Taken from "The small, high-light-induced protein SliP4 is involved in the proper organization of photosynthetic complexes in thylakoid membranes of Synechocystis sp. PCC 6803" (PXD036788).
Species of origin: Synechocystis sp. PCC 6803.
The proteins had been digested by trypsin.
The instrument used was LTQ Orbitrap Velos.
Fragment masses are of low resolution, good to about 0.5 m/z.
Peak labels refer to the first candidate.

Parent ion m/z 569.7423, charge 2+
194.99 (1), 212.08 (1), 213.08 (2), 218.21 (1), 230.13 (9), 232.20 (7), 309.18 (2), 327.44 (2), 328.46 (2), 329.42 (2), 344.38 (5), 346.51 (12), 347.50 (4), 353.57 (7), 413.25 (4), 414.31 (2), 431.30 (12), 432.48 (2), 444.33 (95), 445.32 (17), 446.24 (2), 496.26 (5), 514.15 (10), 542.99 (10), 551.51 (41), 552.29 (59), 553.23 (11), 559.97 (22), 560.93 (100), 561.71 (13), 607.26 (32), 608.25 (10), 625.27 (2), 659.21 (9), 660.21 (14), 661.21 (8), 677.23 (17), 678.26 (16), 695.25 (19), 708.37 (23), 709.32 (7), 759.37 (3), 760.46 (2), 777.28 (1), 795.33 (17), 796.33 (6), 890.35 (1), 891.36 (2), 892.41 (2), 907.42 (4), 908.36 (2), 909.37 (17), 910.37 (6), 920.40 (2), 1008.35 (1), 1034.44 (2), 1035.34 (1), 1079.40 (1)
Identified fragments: {"232.20": "y2 +GR", "444.33": "y4 +PD", "607.26": "y5 +Y", "708.37": "y6 +T", "795.33": "y7 +S", "909.37": "y8 +N", "230.13": "b2 +ND", "431.30": "b4 +NS", "695.25": "b6 +TY", "907.42": "b8 +PD", "212.08": "b2-H2O", "213.08": "b2-NH3", "413.25": "b4-H2O", "514.15": "b5-H2O", "677.23": "b6-H2O", "560.93": "prec-H2O++", "432.48": "b4 M+1", "445.32": "y4 M+1", "608.25": "y5 M+1", "709.32": "y6 M+1", "796.33": "y7 M+1", "908.36": "b8 M+1", "910.37": "y8 M+1"}
Peptide: NDNSTYPDGR 99%
Modified residues: none
Molecular formula: C45H67N15O20
Calculated mass: 1137.4687 Da
Explained intensity: 61%
Cleavages seen: 6 of 9
Source protein: Slr2018 protein (slr2018, P73238)
Residues: 257-266
Species: Synechocystis sp.
Order not shown by the fragments: N1-D2, P7-D8, G9-R10